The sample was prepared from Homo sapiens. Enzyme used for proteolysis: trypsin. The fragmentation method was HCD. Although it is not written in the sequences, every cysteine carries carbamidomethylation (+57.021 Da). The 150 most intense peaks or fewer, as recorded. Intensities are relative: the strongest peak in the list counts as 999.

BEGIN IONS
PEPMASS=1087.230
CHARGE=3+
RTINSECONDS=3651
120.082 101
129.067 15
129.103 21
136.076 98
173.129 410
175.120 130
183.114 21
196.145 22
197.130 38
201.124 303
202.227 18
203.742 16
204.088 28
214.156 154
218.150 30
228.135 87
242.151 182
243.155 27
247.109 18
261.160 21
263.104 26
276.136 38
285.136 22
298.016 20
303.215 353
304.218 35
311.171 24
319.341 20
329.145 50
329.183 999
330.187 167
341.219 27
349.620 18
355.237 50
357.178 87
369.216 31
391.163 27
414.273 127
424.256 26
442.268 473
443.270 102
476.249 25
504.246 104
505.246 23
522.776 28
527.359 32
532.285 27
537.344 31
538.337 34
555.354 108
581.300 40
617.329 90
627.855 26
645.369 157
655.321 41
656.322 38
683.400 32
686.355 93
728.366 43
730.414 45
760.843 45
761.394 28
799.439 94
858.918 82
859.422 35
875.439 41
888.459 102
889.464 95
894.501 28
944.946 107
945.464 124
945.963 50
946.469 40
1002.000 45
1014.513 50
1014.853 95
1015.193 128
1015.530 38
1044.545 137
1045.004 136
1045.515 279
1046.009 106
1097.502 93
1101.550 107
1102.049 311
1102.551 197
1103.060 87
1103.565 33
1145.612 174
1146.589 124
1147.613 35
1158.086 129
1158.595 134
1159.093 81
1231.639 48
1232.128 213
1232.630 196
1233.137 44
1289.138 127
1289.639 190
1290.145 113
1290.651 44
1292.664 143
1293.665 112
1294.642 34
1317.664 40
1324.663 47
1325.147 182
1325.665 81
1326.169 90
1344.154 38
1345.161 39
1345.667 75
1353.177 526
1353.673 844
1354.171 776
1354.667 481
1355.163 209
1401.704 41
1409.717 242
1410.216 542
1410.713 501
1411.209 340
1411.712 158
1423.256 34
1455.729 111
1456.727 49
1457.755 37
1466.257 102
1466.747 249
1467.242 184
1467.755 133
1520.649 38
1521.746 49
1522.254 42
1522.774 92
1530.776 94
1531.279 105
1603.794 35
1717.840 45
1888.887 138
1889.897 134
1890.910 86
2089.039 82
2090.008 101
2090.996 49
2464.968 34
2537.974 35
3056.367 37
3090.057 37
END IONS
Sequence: TVQILGADFILSLGDNFYFTGVQDINDKR (99%)
Mods: none
Molecular formula: C148H227N37O46
Intensity explained: 71%
Cleavages seen: 20 of 28
Protein match: Tartrate-resistant acid phosphatase type 5 (ACP5, P13686)
Position in protein: 57-85
Protein's organism: Homo sapiens
Observed mass: 3258.668 Da
Order not shown by the fragments: T1-V2, S12-L13, G14-D15, N16-F17, F19-T20, G21-V22, Q23-D24, N26-D27
What each peak is: 175.120 = y1, 303.215 = y2, 532.285 = y4, 645.369 = y5, 888.459 = y7, 1044.545 = y9, 522.776 = y9^2, 1292.664 = y11, 1455.729 = y12, 728.366 = y12^2, 858.918 = y14^2, 1888.887 = y16, 944.946 = y16^2, 1045.004 = y18^2, 1101.550 = y19^2, 1158.086 = y20^2, 1231.639 = y21^2, 1289.138 = y22^2, 1324.663 = y23^2, 1353.177 = y24^2, 1409.717 = y25^2, 1466.257 = y26^2, 201.124 = b2, 329.183 = b3, 442.268 = b4, 555.354 = b5, 1344.154 = y24-H2O^2, 1457.755 = y26-NH3^2, 183.114 = b2-H2O, 311.171 = b3-H2O, 424.256 = b4-H2O, 537.344 = b5-H2O, 173.129 = a2, 414.273 = a4, 527.359 = a5, 129.067 = GA internal, 214.156 = QI-CO internal, 228.135 = VQ internal, 242.151 = QI internal, 261.160 = FI internal, 263.104 = DF internal, 341.219 = VQI internal, 355.237 = QIL internal, 357.178 = QDI internal, 391.163 = GADF internal, 120.082 = imm(F), 136.076 = imm(Y), 243.155 = QI internal isotope, 304.218 = y2 isotope, 330.187 = b3 isotope, 443.270 = b4 isotope, 859.422 = y14^2 isotope, 889.464 = y7 isotope, 1045.515 = y18^2 isotope, 1046.009 = y18^2 2nd isotope, 1158.595 = y20^2 isotope, 1159.093 = y20^2 2nd isotope, 1289.639 = y22^2 isotope, 1290.145 = y22^2 2nd isotope, 1290.651 = y22^2 3rd isotope, 1293.665 = y11 isotope, 1353.673 = y24^2 isotope, 1354.171 = y24^2 2nd isotope, 1354.667 = y24^2 3rd isotope, 1410.216 = y25^2 isotope, 1410.713 = y25^2 2nd isotope, 1411.209 = y25^2 3rd isotope, 1456.727 = y12 isotope, 1466.747 = y26^2 isotope, 1467.242 = y26^2 2nd isotope, 1467.755 = y26^2 3rd isotope, 1889.897 = y16 isotope, 1890.910 = y16 2nd isotope